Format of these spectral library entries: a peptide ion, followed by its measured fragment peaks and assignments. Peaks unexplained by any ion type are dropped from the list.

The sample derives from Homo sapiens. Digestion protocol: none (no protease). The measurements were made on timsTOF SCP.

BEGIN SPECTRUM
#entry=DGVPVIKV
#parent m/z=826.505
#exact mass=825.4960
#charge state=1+
|mass/charge|INTENSITY|ion|
|:---|:---|:---|
|242.191|0.038|int. IK|
|246.184|0.031|y2|
|272.127|0.077|b3|
|310.215|0.115|int. PVI|
|353.223|0.015|int. GVPV|
|359.266|0.121|y3|
|369.180|0.074|b4|
|438.311|0.221|int. PVIK|
|440.246|0.013|a5|
|468.247|0.231|b5|
|553.335|0.125|a6|
|555.388|1.000|y5|
|581.329|0.383|b6|
|637.437|0.011|y6-NH3|
|654.462|0.047|y6|
|709.427|0.035|b7|
|711.479|0.124|y7|
|808.500|0.081|p-H2O|
END SPECTRUM
Reliability: 99%